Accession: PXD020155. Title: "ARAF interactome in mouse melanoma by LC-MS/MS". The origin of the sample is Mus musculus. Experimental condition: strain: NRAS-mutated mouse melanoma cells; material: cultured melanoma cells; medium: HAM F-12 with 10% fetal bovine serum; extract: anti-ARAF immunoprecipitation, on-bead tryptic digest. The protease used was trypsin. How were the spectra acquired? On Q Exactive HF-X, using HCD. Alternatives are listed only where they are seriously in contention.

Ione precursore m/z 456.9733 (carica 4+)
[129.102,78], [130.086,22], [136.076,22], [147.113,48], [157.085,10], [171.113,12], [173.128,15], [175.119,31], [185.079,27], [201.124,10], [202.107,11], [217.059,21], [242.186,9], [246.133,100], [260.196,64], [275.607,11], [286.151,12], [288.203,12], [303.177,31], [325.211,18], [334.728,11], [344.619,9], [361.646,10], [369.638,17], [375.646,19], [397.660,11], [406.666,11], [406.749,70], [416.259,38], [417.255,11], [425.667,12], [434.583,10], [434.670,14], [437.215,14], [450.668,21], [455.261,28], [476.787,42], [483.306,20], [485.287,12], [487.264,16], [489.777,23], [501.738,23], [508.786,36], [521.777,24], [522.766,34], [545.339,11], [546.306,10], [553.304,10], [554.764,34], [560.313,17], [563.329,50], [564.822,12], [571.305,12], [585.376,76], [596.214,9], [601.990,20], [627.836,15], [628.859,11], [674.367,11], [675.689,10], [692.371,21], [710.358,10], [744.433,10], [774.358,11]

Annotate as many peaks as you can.
m/z 175.12: y(1)
m/z 303.18: y(2)
m/z 416.26: y(3)
m/z 563.33: y(4)
m/z 692.37: y(5)
m/z 437.22: b(7)^2
m/z 501.74: b(8)^2
m/z 286.15: y(2)-NH3
m/z 546.31: y(4)-NH3
m/z 674.37: y(5)-H2O

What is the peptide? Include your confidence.
1. RKPM(ox)SQEEMEFIQR	0.98